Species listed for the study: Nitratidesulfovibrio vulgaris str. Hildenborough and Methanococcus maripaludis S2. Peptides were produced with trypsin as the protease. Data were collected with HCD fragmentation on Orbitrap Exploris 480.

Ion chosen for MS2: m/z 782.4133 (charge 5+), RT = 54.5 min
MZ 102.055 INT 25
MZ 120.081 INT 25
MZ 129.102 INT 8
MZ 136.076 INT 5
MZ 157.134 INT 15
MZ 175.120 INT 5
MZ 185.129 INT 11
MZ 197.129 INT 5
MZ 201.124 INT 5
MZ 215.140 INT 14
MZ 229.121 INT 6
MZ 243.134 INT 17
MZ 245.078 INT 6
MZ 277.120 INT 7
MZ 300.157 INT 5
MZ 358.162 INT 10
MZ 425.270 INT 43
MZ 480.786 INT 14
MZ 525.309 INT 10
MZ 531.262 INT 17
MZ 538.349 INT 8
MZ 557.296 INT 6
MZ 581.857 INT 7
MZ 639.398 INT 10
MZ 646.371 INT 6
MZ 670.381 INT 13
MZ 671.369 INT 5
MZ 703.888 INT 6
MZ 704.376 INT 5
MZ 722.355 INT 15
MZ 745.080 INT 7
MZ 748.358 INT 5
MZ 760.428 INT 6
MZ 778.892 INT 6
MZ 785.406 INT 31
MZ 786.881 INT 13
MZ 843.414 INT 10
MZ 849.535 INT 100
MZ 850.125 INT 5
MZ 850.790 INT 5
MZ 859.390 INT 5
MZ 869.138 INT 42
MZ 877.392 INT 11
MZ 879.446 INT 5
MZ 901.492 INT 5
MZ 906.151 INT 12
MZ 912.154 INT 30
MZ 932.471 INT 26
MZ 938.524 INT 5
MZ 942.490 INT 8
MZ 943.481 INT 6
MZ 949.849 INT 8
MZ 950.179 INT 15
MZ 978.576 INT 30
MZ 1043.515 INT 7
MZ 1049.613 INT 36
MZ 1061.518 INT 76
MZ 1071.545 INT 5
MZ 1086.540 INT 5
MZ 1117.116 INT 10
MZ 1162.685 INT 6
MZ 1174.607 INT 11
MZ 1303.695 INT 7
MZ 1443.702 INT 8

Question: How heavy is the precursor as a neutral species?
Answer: By the relation M = (m/z − 1.00728) × 5, M is 3907.030 Da.

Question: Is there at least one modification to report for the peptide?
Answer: Modifications to report: none.

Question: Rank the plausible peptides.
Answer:
1) ALDKEIDFEIEGSDIELDRTVLDELAEPLTHLIR [firm]

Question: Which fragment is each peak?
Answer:
* 175.120 = y1
* 538.349 = y4
* 639.398 = y5
* 849.535 = y7
* 425.270 = y7^2+
* 978.576 = y8
* 1049.613 = y9
* 525.309 = y9^2+
* 1162.685 = y10
* 581.857 = y10^2+
* 646.371 = y11^2+
* 703.888 = y12^2+
* 760.428 = y13^2+
* 938.524 = y16^2+
* 1117.116 = y19^2+
* 745.080 = y19^3+
* 850.125 = y22^3+
* 869.138 = y23^3+
* 912.154 = y24^3+
* 949.849 = y25^3+
* 185.129 = b2
* 300.157 = b3
* 557.296 = b5
* 670.381 = b6
* 785.406 = b7
* 932.471 = b8
* 1061.518 = b9
* 531.262 = b9^2+
* 1174.607 = b10
* 480.786 = y8-18^2+
* 1043.515 = b9-18
* 1086.540 = b19-17^2+
* 157.134 = a2
* 197.129 = int LT-18
* 201.124 = int TV
* 215.140 = int LT
* 229.121 = int LD
* 243.134 = int EI
* 245.078 = int DE
* 277.120 = int FE
* 358.162 = int EID
* 102.055 = imm(E)
* 120.081 = imm(F)
* 950.179 = y25^3+ M+1

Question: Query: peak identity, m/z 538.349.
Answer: m/z 538.349, ion y4, the last 4 residues (HLIR), charge 1+.

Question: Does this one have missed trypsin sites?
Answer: 2 left uncut: after K4 and R19.

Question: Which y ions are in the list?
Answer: y1, y4, y5, y7, y8, y9, y10, y11, y12, y13, y16, y19, y22, y23, y24 and y25.

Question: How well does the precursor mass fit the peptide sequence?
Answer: The theoretical value, m/z 782.4093, yields a relative error of +5.1 ppm.